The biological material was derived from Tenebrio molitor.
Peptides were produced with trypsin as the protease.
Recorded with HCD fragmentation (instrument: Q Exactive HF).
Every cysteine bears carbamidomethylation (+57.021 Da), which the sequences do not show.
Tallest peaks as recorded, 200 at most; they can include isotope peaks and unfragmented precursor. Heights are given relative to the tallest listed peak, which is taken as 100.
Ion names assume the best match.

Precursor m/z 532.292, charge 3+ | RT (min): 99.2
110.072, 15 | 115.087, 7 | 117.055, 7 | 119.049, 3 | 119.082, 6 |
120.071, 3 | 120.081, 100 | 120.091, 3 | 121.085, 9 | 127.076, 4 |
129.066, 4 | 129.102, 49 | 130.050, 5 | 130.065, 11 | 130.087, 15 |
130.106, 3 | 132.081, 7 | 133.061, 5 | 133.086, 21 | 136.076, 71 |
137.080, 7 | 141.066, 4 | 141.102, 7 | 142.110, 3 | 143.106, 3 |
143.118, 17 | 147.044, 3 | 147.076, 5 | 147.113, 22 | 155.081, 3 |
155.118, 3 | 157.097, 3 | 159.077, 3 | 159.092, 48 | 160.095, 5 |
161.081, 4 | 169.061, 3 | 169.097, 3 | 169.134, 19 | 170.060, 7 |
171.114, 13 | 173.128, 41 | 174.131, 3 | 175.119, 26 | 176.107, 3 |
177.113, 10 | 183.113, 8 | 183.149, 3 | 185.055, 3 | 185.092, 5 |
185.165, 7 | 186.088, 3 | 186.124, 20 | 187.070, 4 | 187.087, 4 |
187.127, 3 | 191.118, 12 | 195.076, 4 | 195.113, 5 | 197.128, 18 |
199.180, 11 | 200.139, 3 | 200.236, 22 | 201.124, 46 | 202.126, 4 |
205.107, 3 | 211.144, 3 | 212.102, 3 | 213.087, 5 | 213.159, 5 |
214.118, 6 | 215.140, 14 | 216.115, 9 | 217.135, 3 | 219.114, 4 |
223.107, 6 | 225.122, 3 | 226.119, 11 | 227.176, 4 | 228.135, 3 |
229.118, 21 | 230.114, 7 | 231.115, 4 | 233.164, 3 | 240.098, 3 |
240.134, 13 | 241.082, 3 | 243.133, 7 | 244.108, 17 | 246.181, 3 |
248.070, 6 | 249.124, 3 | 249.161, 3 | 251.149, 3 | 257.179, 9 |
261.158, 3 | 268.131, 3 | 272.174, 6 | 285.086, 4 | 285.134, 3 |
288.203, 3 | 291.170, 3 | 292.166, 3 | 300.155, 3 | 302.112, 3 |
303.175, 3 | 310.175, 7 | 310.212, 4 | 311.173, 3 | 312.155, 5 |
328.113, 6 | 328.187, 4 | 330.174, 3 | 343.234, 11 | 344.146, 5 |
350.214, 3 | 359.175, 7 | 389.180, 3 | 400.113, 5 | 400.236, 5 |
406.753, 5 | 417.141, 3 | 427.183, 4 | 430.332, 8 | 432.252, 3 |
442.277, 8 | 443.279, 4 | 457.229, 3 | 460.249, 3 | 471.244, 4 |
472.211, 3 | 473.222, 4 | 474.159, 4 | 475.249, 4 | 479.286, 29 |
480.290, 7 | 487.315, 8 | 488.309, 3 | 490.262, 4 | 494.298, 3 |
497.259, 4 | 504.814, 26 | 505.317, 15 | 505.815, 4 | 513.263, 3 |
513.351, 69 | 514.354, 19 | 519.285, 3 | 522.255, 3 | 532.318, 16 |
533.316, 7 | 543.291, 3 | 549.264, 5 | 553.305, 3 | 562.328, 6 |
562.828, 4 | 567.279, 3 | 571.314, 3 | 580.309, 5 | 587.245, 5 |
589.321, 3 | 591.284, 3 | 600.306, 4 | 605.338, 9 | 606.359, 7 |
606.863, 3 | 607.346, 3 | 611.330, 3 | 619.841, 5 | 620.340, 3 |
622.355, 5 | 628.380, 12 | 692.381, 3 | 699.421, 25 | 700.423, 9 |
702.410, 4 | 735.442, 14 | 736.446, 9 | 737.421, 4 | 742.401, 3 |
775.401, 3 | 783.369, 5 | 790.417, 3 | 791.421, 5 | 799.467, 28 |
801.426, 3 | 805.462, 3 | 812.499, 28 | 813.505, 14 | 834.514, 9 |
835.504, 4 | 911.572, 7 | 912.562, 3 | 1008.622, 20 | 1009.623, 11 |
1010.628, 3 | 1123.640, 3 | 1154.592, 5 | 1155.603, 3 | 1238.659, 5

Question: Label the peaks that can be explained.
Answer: y1 +R = 175.12, y4 +PLK = 513.35, y4++ = 257.18, y5 +D = 628.38, y6 +A = 699.42, y6++ = 350.21, y7 +L = 812.50, y7++ = 406.75, y8 +V = 911.57, y9 +P = 1008.62, y9++ = 504.81, y10 +D = 1123.64, y10++ = 562.33, y11++ +D = 619.84, b2 +LG = 171.11, b5 +WDD = 587.25, b7 +PV = 783.37, y3-NH3++ = 200.14, y11-NH3++ = 611.33, a2 = 143.12, LAD internal = 300.16, PVL internal = 310.21, DPV internal = 312.16, DDP internal = 328.11, WDD internal = 417.14, DDPV internal = 427.18, GWDD internal = 474.16, immonium W = 159.09, immonium W isotope = 160.10, y9++ isotope = 505.32, y9++ 2nd isotope = 505.82, y4 isotope = 514.35, y10++ isotope = 562.83, y11++ isotope = 620.34, y6 isotope = 700.42, y7 isotope = 813.51, y9 isotope = 1009.62, y9 2nd isotope = 1010.63

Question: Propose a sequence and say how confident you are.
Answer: {"LGWDDPVLADPLKR": "99%"}
Looks chimeric with: DLVIQFTVK, 2+, precursor 531.81. Ions: y1 = 147.11, b2 = 229.12, y2 = 246.18, b3 = 328.19, y4 = 494.30, y5 = 622.36, y6 = 735.44, y7 = 834.51